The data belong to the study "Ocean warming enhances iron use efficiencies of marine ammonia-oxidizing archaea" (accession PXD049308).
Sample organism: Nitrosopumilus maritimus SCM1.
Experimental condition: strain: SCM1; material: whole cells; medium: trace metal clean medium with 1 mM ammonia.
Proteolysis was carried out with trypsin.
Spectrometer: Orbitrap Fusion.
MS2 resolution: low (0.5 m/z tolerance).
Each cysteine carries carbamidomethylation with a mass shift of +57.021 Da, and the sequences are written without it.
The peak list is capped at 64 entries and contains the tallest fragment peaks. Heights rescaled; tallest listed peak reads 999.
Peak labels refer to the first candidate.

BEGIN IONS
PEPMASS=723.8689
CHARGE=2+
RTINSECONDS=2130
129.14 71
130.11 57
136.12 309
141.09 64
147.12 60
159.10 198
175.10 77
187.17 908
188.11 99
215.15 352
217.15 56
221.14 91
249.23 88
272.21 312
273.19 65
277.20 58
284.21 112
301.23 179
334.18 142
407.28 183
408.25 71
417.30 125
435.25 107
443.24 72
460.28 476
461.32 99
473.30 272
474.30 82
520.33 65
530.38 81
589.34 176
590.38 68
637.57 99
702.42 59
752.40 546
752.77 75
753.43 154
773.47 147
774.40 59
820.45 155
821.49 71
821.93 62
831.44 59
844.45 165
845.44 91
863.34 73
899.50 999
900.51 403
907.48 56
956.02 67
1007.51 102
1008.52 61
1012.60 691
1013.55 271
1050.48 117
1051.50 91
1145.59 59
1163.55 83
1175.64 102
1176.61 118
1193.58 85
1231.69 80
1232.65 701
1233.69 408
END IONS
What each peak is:
* 136.12 = Y immonium
* 175.10 = y1
* 187.17 = a2
* 215.15 = b2
* 272.21 = b3
* 407.28 = a4
* 417.30 = b4-H2O
* 435.25 = b4
* 443.24 = y4-NH3
* 460.28 = y4
* 461.32 = y4 13C
* 520.33 = a5
* 530.38 = b5-H2O
* 589.34 = y5
* 590.38 = y5 13C
* 752.40 = y6
* 899.50 = y7
* 900.51 = y7 13C
* 1012.60 = y8
* 1013.55 = y8 13C
* 1175.64 = y9
* 1232.65 = y10
* 1233.69 = y10 13C
Putative peptide: TLGYLFYEPSTR, probability 99%
PTMs: none | Molecular formula: C68H99N15O20 | Theoretical neutral mass: 1445.7191 Da | Precursor error: +2.9 ppm | Explained intensity: 66% | Cleavages seen: 8 of 11 | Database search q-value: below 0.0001